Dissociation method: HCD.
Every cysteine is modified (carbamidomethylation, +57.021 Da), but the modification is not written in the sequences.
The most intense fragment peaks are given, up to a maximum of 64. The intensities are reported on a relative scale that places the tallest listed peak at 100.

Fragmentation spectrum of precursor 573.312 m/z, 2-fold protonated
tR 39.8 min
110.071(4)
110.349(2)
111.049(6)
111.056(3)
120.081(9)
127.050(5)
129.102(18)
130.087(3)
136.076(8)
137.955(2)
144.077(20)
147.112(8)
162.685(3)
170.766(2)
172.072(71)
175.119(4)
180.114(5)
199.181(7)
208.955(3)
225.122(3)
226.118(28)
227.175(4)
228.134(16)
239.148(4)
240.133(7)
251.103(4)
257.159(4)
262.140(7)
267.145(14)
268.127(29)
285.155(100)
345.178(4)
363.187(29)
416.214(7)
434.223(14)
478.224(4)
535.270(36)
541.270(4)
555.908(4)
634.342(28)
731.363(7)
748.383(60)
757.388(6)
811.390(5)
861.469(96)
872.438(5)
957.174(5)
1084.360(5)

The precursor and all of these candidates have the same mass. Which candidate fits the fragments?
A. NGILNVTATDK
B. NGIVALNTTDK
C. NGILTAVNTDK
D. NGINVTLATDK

A
b and y ion matches: 10 for A, 6 for B, 7 for C and 7 for D.

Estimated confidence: 99%
What each peak is:
- 129.102: y1-H2O
- 130.087: y1-NH3
- 144.077: a2
- 147.112: y1
- 172.072: b2
- 199.181: internal-IL-CO
- 227.175: internal-IL
- 228.134: internal-LN
- 257.159: a3
- 262.140: y2
- 267.145: b3-H2O
- 268.127: b3-NH3
- 285.155: b3
- 345.178: y3-H2O
- 363.187: y3
- 416.214: y4-H2O
- 434.223: y4
- 535.270: y5
- 634.342: y6
- 731.363: y7-NH3
- 748.383: y7
- 861.469: y8